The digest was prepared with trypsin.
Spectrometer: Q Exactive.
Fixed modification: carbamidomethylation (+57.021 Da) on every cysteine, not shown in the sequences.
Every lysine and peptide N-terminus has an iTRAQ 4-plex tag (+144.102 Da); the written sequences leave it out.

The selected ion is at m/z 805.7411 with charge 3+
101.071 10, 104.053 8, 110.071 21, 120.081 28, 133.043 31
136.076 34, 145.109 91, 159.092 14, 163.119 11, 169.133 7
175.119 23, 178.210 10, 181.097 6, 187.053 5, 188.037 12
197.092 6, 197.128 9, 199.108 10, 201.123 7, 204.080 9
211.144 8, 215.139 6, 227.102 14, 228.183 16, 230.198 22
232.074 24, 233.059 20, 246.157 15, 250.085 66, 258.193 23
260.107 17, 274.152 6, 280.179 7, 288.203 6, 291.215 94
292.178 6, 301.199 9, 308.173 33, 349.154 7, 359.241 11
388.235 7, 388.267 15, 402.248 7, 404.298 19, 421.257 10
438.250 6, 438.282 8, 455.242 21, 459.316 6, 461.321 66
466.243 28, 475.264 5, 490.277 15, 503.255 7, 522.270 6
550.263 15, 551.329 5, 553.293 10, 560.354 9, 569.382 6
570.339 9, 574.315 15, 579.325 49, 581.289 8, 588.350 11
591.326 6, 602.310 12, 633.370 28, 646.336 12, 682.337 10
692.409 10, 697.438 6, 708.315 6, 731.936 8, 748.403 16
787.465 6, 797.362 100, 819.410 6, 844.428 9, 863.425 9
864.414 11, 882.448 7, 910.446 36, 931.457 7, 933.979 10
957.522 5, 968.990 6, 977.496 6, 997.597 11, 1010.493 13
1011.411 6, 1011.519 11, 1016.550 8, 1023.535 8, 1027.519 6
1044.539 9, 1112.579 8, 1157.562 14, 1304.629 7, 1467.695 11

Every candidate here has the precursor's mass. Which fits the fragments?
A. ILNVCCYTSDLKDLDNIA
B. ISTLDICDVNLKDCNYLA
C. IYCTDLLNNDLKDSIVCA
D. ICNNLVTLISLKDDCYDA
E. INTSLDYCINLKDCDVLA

Candidate C.

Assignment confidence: very high
Assigned peaks: 133.043 [imm. C(cam)], 136.076 [imm. Y], 145.109 [tag ion], 230.198 [a1], 232.074 [y2-H2O], 250.085 [y2], 258.193 [b1], 349.154 [y3], 421.257 [b2], 475.264 [internal-KDS], 553.293 [a3], 581.289 [b3], 588.350 [internal-LKDS], 682.337 [b4], 797.362 [b5], 882.448 [a6], 910.446 [b6], 933.979 [b13 2+], 968.990 [b14-NH3 2+], 977.496 [b14 2+], 1023.535 [b7]